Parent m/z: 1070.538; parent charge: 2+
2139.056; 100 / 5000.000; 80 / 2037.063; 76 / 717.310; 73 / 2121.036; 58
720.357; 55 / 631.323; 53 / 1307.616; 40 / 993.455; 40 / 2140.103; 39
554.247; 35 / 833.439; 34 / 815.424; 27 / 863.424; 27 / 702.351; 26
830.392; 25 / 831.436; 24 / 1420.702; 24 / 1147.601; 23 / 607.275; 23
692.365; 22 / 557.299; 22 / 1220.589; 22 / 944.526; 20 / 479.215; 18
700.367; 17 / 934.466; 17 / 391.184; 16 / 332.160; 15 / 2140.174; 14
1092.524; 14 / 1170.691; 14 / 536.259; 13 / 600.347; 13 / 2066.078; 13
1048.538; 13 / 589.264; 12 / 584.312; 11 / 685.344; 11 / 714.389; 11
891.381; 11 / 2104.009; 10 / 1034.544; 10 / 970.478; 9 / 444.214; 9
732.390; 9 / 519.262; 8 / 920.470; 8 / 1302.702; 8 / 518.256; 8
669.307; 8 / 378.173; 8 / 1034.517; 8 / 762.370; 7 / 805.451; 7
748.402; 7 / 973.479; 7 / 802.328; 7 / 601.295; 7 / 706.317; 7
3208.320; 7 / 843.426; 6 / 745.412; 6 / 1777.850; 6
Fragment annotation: 391.18 is y3 +DEK; 554.25 is y4 +Y; 717.31 is y5 +Y; 830.39 is y6 +I; 993.46 is y7 +Y; 1092.52 is y8 +V; 1220.59 is y9 +Q; 1307.62 is y10 +S; 1420.70 is y11 +L; 831.44 is y13^2 +QL; 479.22 is b4; 607.28 is b5 +Q; 720.36 is b6 +L; 833.44 is b7 +L; 920.47 is b8 +S; 1048.54 is b9 +Q; 1147.60 is b10 +V; 332.16 is b3-18; 589.26 is b5-18; 702.35 is b6-18; 815.42 is b7-18; 692.37 is a6; 805.45 is a7
Sequence: TTFEQLLSQVYIYYDEK
Confidence: 99%
PTMs: none
Formula: C100H146N20O32
Cleavages seen: 11 of 16
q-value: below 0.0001
Precursor neutral mass: 2139.061 Da
Order not fixed by the main ion series: T1-E4, D15-K17

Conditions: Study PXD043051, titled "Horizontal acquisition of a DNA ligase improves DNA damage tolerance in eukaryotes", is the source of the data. The sample under study is from Adineta vaga. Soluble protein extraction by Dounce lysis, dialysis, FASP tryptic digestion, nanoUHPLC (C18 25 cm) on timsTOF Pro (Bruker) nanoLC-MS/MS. The sample: material: whole animal soluble protein extract. Digestion was done with trypsin. The instrument used was timsTOF Pro.